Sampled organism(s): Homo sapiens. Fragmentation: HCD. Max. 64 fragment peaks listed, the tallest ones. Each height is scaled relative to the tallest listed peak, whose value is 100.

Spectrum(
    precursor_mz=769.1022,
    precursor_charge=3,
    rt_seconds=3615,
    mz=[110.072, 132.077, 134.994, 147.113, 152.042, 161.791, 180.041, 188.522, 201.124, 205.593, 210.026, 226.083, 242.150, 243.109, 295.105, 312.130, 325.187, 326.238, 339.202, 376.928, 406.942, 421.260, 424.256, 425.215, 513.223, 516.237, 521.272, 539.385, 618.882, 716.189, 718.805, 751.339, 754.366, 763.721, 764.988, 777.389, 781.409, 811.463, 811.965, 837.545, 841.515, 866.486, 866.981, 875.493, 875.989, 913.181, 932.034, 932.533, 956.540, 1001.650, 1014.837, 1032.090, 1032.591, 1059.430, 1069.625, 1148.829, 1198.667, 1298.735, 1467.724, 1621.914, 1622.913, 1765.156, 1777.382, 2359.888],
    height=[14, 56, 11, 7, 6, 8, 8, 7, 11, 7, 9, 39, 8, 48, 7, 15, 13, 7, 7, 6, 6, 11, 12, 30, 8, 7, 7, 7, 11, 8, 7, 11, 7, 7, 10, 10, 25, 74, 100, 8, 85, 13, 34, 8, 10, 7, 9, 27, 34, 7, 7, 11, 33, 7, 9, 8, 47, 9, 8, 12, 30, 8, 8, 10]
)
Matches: {"NQSLLQPLNVEIDPEIQKVK": 0.99}
Modifications: none
Elemental formula: C102H173N27O33
Calculated monoisotopic mass: 2304.2689 Da
Precursor error: +6.9 ppm
Protein: Keratin, type II cytoskeletal 1 (KRT1, P04264)
Residues: 158-177
Protein's organism: Homo sapiens
Measured neutral mass: 2304.285 Da
Ion assignments:
| m/z | ion |
|---|---|
| 147.11 | y1 |
| 201.12 | int(SL) |
| 226.08 | b2-NH3 |
| 242.15 | int(LQ) |
| 243.11 | b2 |
| 312.13 | b3-H2O |
| 325.19 | int(PLN) |
| 339.20 | int(LQP) |
| 421.26 | y7++ |
| 424.26 | int(PLNV) |
| 425.22 | b4-H2O |
| 811.46 | y14++ |
| 811.97 | y14++ isotope |
| 841.52 | y7 |
| 866.49 | y15-H2O++ |
| 866.98 | y15-NH3++ |
| 875.49 | y15++ |
| 875.99 | y15++ isotope |
| 932.03 | y16++ |
| 956.54 | y8 |
| 1032.09 | y18++ |
| 1069.63 | y9 |
| 1198.67 | y10 |
| 1621.91 | y14 |